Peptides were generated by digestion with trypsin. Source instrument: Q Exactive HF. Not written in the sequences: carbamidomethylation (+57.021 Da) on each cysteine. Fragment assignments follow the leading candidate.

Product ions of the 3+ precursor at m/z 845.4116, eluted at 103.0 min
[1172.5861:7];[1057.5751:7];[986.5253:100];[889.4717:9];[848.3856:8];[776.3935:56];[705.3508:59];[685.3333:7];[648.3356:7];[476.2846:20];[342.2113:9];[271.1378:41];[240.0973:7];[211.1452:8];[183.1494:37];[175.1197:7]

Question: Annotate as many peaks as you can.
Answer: 986.5253 is y10, 705.3508 is y7, 776.3935 is y8, 271.1378 is b3, 183.1494 is int(PL-CO), 476.2846 is y4, 889.4717 is y9, 848.3856 is b7, 211.1452 is int(PL), 1057.5751 is y11, 648.3356 is y6, 1172.5861 is y12, 685.3333 is b6, 175.1197 is y1

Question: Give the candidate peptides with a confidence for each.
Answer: AAQVWEYVEQGTDAPLAGGDLSTR (confidence 99%)

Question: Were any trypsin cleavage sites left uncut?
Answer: Missed cleavages: none.

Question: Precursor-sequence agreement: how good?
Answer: Calculation gives m/z 845.4101, hence an error of +1.8 ppm.

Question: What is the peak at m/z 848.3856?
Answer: The signal at m/z 848.3856 is annotated b7: the first 7 residues (AAQVWEY), charge 1+.